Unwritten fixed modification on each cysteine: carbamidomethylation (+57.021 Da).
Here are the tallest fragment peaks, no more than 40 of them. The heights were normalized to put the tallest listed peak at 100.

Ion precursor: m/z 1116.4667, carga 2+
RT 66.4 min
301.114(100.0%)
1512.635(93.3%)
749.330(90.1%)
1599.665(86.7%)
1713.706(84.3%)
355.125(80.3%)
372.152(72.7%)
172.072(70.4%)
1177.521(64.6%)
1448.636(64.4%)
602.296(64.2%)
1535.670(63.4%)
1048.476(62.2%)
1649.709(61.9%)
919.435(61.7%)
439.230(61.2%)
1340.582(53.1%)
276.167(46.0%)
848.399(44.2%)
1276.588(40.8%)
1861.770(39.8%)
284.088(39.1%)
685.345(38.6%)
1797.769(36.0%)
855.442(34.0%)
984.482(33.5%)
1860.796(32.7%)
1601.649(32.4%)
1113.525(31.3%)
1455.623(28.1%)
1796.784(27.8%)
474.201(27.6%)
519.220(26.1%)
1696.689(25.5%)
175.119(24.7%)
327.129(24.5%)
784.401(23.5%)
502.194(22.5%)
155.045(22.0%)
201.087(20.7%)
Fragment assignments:
ion	m/z
y_1 +R	175.119
y_2 +T	276.167
y_3 +Y	439.230
y_4 +Y	602.296
y_5 +M[+15.9949]	749.330
y_6 +V	848.399
y_7 +A	919.435
y_8 +E	1048.476
y_9 +E	1177.521
y_10 +Y	1340.582
y_11 +D	1455.623
y_12 +G	1512.635
y_13 +S	1599.665
y_14 +N	1713.706
b_2 +GN	172.072
b_3 +E	301.114
b_4 +A	372.152
b_5 +F	519.220
y_6-CH4SO	784.401
y_7-CH4SO	855.442
y_8-CH4SO	984.482
y_9-CH4SO	1113.525
y_10-CH4SO	1276.588
y_12-CH4SO	1448.636
y_13-CH4SO	1535.670
y_14-CH4SO	1649.709
y_14-NH3	1696.689
y_15-CH4SO	1796.784
b_2-NH3	155.045
b_3-NH3	284.088
b_4-NH3	355.125
b_5-NH3	502.194
internal EA	201.087
Proposed peptide: GNEAFNSGDYEEAVM[+15.9949]YYTR
Conf.: high, 99%
Modifications: oxidation on M15
Precursor mass error: +3.4 ppm
Explained intensity: 88%
Bonds covered: 17 of 18
Source protein: Sperm-associated antigen 1 (SPAG1, Q07617)
Protein positions: 216-234
Species: Homo sapiens
Precursor neutral mass: 2230.919 Da
Residues the ladder does not order: G1-N2

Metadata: Species: Homo sapiens. Enzyme: trypsin. Fragmentation by HCD; spectra measured on Q Exactive HF.